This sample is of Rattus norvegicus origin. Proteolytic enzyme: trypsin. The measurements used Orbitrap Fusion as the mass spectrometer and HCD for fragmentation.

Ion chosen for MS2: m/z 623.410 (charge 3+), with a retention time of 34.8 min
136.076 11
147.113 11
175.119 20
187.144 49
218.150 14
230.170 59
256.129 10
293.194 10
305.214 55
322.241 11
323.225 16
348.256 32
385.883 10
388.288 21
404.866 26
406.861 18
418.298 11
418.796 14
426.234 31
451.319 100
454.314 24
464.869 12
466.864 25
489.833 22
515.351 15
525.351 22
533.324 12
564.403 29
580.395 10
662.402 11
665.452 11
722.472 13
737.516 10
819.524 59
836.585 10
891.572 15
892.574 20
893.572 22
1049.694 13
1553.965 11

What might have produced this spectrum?
* (+304.21)-K(+304.21)VAAAPGTLK(+304.21): secure, 99%

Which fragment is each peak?
451.319 is y1 +K(+304.21) | 564.403 is y2 +L | 665.452 is y3 +T | 722.472 is y4 +G | 819.524 is y5 +P | 737.516 is b1 +(+304.21)-K(+304.21) | 836.585 is b2 +V | 418.796 is b2++ | 454.314 is b3++ +A | 489.833 is b4++ +A | 1049.694 is b5 +A | 525.351 is b5++ | 256.129 is int PGT | 305.214 is tag ion

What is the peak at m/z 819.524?
At m/z 819.524 the ion is y5, which denotes the last 5 residues (PGTLK), charge 1+.